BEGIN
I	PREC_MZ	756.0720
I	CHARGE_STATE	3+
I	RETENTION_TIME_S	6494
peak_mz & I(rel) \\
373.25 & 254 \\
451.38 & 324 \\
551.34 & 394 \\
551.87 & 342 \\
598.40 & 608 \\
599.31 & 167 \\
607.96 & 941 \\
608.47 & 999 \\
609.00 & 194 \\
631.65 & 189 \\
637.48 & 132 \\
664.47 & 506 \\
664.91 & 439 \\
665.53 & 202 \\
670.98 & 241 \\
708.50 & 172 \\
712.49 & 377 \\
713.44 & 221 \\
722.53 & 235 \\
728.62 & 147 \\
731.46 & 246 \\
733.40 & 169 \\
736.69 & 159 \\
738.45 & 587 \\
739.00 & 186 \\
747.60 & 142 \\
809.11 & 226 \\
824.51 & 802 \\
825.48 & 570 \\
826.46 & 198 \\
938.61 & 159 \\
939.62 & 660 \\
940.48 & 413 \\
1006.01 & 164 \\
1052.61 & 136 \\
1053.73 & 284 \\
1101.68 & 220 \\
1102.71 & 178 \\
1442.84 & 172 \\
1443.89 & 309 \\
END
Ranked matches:
1) (+304.21)-FLFPEYILDPEPQPTR (confidence 99%)
Chemical formula: C102[13C]7H161N21[15N]2O29
Mass error: -2.8 ppm
Explained intensity: 48%
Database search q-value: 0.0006
Protein: Nitric oxide-associated protein 1 (NOA1, Q8NC60)
Location: 72-87
Taxon: Homo sapiens
What each peak is: 373.25 y3; 551.34 b6++; 598.40 y5; 599.31 y5 iso1; 607.96 b7++; 664.47 b8++; 712.49 b3; 713.44 b3 iso1; 824.51 y7; 938.61 b5; 939.62 y8; 940.48 y8 iso1; 1052.61 y9; 1101.68 b6; 1102.71 b6 iso1; 1442.84 b9

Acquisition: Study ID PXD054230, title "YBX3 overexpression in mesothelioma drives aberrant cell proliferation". The sample is from Homo sapiens. Proteins were subjected to digestion with trypsin. Spectra from Orbitrap Fusion Lumos, fragmentation method CID. Fragment masses are of low resolution, good to about 0.5 m/z.